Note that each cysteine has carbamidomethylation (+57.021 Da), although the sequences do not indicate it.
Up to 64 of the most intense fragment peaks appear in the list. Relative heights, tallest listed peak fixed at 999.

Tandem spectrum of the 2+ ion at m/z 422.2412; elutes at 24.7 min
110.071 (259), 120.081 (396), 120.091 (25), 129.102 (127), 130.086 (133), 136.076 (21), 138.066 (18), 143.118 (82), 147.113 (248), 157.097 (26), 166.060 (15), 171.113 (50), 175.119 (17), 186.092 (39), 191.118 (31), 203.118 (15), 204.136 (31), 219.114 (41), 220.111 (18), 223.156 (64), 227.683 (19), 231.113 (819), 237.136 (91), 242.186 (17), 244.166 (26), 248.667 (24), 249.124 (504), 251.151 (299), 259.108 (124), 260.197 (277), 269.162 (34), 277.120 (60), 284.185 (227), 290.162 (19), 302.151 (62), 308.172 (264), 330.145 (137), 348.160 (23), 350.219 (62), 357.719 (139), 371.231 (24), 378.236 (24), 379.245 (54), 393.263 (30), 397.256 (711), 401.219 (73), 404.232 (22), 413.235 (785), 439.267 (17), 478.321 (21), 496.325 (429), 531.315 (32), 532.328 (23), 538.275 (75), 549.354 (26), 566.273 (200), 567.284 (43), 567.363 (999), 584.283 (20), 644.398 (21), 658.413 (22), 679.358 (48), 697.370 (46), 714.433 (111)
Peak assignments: 567.363 (y5+); 413.235 (precursor-H2O++); 397.256 (y3+); 249.124 (a2+); 496.325 (y4+); 120.081 (F immonium); 251.151 (int HL); 260.197 (y2+); 308.172 (int AVH); 110.071 (H immonium); 147.113 (y1+); 284.185 (y5++); 566.273 (b5-H2O+); 357.719 (y6++); 330.145 (b3-H2O+); 130.086 (y1-NH3+); 129.102 (y1-H2O+); 259.108 (b2-H2O+); 714.433 (y6+); 237.136 (int VH); 143.118 (int AV-CO); 223.156 (int HL-CO); 350.219 (int VHL); 277.120 (b2+); 379.245 (y3-H2O+); 171.113 (int AV); 679.358 (b6-H2O+); 697.370 (b6+); 219.114 (int FA); 191.118 (int FA-CO); 248.667 (y4++); 348.160 (b3+); 584.283 (b5+); 242.186 (y2-H2O+)
Suggested sequence: EFAVHLK
Posterior probability: 99%
Alternative assignments: nothing close
Molecular formula: C40H62N10O10; Calculated monoisotopic mass: 842.4650 Da; Share of listed intensity explained: 81%; Bond coverage: 6 of 6; Protein: Mucin-2 (MUC2, Q02817); Residues: 73-79; Organism: Homo sapiens; Order not fixed by the main ion series: none

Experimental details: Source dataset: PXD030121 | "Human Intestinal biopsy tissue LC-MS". Taxon: Homo sapiens. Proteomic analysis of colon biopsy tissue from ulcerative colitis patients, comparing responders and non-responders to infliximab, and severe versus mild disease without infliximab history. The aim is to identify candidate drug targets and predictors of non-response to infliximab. The sample: material: colon biopsy tissue; clinical group: severe ulcerative colitis; treatment: none (no infliximab history). Cleaved with trypsin. Spectra were recorded on Orbitrap Exploris 480 using HCD fragmentation.